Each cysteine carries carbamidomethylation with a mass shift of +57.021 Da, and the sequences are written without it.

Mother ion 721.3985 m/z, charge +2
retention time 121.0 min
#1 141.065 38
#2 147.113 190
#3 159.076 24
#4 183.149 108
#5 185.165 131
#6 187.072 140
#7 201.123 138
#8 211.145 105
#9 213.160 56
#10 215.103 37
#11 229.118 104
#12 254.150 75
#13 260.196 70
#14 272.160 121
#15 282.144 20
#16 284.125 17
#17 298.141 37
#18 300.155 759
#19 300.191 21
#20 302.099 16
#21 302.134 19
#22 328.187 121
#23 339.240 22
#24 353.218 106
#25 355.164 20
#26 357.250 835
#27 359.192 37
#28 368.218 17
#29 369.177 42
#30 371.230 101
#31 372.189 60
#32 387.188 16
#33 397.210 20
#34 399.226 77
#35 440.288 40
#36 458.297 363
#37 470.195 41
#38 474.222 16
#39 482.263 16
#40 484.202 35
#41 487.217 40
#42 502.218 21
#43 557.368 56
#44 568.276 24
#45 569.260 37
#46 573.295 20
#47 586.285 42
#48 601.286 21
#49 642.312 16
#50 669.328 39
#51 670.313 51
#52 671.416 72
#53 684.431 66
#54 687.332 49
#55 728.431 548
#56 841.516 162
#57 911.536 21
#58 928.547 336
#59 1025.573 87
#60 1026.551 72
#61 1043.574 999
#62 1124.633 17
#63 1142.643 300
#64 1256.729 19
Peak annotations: y1+ at 147.113, a2+ at 159.076, int(PI-CO) at 183.149, int(LV-CO) at 185.165, b2+ at 187.072, int(SL) at 201.123, int(PI) at 211.145, int(LV) at 213.160, int(VD) at 215.103, int(DL) at 229.118, y2+ at 260.196, a3+ at 272.160, b3-H2O+ at 282.144, int(VDS-H2O) at 284.125, b3+ at 300.155, int(VDS) at 302.134, int(DLV) at 328.187, y3-H2O+ at 339.240, y3+ at 357.250, a4+ at 371.230, int(SLGN) at 372.189, b4+ at 399.226, y4-H2O+ at 440.288, y4+ at 458.297, y5+ at 557.368, b6+ at 601.286, y6+ at 671.416, y7+ at 728.431, y8+ at 841.516, y9+ at 928.547, y10-H2O+ at 1025.573, y10-NH3+ at 1026.551, y10+ at 1043.574, y11-H2O+ at 1124.633, y11+ at 1142.643
Candidate sequences:
1) ADLVDSLGNVTPIK (99%)
Chemical formula: C63H108N16O22
Calculated mass: 1440.7824 Da
Explained intensity: 86%
Cleavages seen: 12 of 13
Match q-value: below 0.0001
From protein: Uncharacterized protein (Bd2212, Q6ML11)
Residues: 197-210
Observed mass: 1440.782 Da
Order not shown by the fragments: A1-D2

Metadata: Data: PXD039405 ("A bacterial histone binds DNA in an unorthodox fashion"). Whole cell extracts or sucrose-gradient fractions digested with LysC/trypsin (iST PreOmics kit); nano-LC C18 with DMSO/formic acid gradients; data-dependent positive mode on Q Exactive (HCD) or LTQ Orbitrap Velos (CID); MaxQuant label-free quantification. enzyme=trypsin. Which fragmentation method? HCD.